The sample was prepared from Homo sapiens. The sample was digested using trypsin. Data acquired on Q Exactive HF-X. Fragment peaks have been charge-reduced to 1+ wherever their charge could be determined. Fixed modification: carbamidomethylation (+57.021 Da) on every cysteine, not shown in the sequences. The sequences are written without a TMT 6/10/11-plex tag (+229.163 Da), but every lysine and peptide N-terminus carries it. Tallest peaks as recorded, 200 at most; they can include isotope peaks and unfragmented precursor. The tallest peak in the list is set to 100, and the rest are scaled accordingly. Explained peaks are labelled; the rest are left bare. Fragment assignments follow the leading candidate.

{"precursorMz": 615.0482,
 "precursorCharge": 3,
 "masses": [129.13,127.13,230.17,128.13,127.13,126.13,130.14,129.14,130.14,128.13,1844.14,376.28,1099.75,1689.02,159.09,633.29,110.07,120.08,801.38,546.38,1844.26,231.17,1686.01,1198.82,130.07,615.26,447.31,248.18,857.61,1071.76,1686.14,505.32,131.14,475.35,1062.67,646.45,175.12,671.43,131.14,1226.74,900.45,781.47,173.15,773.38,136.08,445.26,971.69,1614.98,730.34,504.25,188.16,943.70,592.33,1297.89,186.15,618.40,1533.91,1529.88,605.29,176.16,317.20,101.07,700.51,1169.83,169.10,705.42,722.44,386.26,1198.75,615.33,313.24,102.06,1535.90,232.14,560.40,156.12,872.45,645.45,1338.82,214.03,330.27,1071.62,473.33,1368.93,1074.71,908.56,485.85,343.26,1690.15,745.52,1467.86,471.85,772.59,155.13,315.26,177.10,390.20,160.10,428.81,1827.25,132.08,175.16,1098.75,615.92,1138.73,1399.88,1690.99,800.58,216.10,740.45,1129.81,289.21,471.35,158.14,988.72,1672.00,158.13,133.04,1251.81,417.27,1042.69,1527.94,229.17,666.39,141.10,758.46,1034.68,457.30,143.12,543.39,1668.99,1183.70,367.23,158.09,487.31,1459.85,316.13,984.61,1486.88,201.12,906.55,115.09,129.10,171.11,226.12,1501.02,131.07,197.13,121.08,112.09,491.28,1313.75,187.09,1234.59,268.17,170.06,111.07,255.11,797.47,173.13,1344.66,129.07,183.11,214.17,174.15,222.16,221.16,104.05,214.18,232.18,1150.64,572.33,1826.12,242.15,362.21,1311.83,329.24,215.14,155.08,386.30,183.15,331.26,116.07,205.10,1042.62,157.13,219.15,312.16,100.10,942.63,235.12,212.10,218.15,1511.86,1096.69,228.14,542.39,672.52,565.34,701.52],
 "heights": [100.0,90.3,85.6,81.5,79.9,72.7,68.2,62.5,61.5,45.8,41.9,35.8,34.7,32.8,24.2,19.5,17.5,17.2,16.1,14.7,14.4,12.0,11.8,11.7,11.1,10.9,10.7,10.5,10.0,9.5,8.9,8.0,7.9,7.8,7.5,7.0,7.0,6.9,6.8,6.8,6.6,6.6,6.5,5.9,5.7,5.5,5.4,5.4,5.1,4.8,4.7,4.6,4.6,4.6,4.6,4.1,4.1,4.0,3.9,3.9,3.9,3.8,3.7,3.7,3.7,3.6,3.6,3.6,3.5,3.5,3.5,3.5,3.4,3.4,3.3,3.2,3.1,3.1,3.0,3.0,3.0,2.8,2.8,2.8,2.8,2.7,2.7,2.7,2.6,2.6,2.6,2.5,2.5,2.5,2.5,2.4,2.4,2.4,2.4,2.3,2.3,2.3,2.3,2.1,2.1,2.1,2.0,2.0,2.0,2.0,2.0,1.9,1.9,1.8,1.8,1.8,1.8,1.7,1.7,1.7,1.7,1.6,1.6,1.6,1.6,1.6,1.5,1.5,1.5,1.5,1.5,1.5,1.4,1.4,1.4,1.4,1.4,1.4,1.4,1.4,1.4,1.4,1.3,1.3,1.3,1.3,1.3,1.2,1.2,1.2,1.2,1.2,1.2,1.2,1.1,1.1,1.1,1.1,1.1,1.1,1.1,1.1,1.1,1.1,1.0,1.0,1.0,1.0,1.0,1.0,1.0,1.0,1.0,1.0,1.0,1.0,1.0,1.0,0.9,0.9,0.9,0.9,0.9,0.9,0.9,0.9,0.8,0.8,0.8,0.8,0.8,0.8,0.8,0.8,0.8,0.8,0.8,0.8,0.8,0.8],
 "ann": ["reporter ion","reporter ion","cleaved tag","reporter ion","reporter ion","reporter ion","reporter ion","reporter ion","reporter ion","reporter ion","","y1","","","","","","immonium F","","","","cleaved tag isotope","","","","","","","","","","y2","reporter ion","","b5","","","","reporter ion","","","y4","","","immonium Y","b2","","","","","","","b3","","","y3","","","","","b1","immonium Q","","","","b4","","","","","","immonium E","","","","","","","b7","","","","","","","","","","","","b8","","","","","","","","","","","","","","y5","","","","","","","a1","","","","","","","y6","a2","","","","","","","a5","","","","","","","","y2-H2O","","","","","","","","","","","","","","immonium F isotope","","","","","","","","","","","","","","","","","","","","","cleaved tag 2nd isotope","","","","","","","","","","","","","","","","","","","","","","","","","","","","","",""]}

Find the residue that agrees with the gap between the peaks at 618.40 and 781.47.
Between the peaks lies a gap of 163.07, matching tyrosine (Y), for which the residue mass is 163.06.

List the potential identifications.
SQFLKYIEK (confidence 99%)

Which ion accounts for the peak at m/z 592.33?
The ion b3 accounts for m/z 592.33: the first 3 residues (SQF), charge 1+.

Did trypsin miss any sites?
1, located after K5.

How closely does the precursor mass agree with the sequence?
The theoretical m/z is 615.0481, which gives an error of +0.2 ppm.

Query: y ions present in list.
y1, y2, y3, y4, y5 and y6.